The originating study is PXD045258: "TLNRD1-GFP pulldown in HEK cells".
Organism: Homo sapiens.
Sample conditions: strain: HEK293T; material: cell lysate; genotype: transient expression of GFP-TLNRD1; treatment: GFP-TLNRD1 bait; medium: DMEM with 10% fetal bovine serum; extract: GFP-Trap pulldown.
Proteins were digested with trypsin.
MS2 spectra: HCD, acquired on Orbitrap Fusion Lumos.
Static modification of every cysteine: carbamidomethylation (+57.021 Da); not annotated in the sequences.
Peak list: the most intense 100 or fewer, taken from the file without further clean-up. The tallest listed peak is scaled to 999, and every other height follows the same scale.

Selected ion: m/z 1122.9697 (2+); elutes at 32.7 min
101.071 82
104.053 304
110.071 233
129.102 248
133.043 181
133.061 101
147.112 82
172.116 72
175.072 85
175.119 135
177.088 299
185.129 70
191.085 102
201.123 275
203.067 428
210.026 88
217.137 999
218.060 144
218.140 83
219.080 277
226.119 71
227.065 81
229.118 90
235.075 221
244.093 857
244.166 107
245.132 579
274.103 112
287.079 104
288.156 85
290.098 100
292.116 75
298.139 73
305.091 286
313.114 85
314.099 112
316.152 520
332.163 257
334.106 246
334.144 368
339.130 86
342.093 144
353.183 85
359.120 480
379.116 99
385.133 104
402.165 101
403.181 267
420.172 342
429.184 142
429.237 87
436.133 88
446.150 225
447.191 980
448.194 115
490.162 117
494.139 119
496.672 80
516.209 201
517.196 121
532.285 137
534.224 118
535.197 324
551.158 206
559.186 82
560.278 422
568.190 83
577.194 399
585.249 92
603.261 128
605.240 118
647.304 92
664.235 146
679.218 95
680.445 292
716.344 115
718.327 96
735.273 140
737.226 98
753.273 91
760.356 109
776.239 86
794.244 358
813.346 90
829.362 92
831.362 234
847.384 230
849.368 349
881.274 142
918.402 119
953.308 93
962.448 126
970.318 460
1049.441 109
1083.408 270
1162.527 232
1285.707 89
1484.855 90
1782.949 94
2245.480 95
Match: MISDISSDIEALGCSMDQDSA, very strong
Mods: only the fixed ones
Formula: C88H145N23O39S3
Theoretical neutral mass: 2243.9232 Da
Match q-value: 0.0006
Source protein: Cerebral cavernous malformations 2 protein (CCM2, Q9BSQ5)
Organism: Homo sapiens
Ion assignments:
177.088 → y2 +SA
292.116 → y3 +D
420.172 → y4 +Q
535.197 → y5 +D
753.273 → y7 +SM
970.318 → y9 +GC
1083.408 → y10 +L
245.132 → b2 +MI
332.163 → b3 +S
447.191 → b4 +D
560.278 → b5 +I
647.304 → b6 +S
849.368 → b8 +SD
962.448 → b9 +I
1162.527 → b11 +EA
274.103 → y3-H2O
402.165 → y4-H2O
517.196 → y5-H2O
735.273 → y7-H2O
953.308 → y9-NH3
429.184 → b4-H2O
831.362 → b8-H2O
217.137 → a2
287.079 → internal GCS-H2O
288.156 → internal ISS
290.098 → internal SSD
298.139 → internal ISD-H2O
305.091 → internal GCS
316.152 → internal ISD
334.106 → internal SMD
359.120 → internal DQD
403.181 → internal SDIS
429.237 → internal ISDI
436.133 → internal GCSM
446.150 → internal DQDS
490.162 → internal MDQD
494.139 → internal CSMD
101.071 → imm Q
104.053 → imm M
133.043 → imm C(cam)
218.140 → a2 M+1
448.194 → b4 M+1